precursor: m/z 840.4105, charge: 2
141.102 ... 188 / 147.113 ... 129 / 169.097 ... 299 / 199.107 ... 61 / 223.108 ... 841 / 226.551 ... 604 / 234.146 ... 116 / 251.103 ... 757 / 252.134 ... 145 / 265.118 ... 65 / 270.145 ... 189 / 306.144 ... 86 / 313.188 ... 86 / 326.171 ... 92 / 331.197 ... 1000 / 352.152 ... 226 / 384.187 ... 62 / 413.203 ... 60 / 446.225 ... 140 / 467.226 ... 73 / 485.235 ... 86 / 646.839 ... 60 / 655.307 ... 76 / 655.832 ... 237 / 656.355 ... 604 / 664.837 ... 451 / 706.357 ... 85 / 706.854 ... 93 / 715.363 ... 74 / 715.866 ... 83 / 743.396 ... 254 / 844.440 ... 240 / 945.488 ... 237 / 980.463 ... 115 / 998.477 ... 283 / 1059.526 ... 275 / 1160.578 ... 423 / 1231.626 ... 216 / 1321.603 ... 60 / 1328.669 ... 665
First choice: SYTPATNTTSPLDPSK - almost certain
Modified residues: none | Chemical formula: C72H114N18O28 | Intensity explained: 86% | Backbone bonds with an ion: 13 of 15 | Neutral mass: 1678.806 Da | Order not shown by the fragments: S1-Y2, P11-L12
Peak identities:
141.102 ... 188 = internal-PA-CO / 147.113 ... 129 = y1 / 169.097 ... 299 = internal-PA / 199.107 ... 61 = internal-TP / 223.108 ... 841 = a2 / 226.551 ... 604 = ? / 234.146 ... 116 = y2 / 251.103 ... 757 = b2 / 252.134 ... 145 = internal-TPA-H2O / 265.118 ... 65 = internal-YT / 270.145 ... 189 = internal-TPA / 306.144 ... 86 = ? / 313.188 ... 86 = y3-H2O / 326.171 ... 92 = internal-PLD / 331.197 ... 1000 = y3 / 352.152 ... 226 = b3 / 384.187 ... 62 = internal-PATN / 413.203 ... 60 = internal-SPLD / 446.225 ... 140 = y4 / 467.226 ... 73 = ? / 485.235 ... 86 = internal-PATNT / 646.839 ... 60 = ? / 655.307 ... 76 = ? / 655.832 ... 237 = y13-H2O++ / 656.355 ... 604 = y6 / 664.837 ... 451 = y13++ / 706.357 ... 85 = y14-H2O++ / 706.854 ... 93 = y14-NH3++ / 715.363 ... 74 = y14++ / 715.866 ... 83 = y14++ isotope / 743.396 ... 254 = y7 / 844.440 ... 240 = y8 / 945.488 ... 237 = y9 / 980.463 ... 115 = ? / 998.477 ... 283 = ? / 1059.526 ... 275 = y10 / 1160.578 ... 423 = y11 / 1231.626 ... 216 = y12 / 1321.603 ... 60 = ? / 1328.669 ... 665 = y13

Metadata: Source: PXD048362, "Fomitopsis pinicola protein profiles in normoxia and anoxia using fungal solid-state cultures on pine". Species of origin: Fomitopsis pinicola. Proteins were digested with trypsin. Instrument for these spectra: Orbitrap Exploris 480.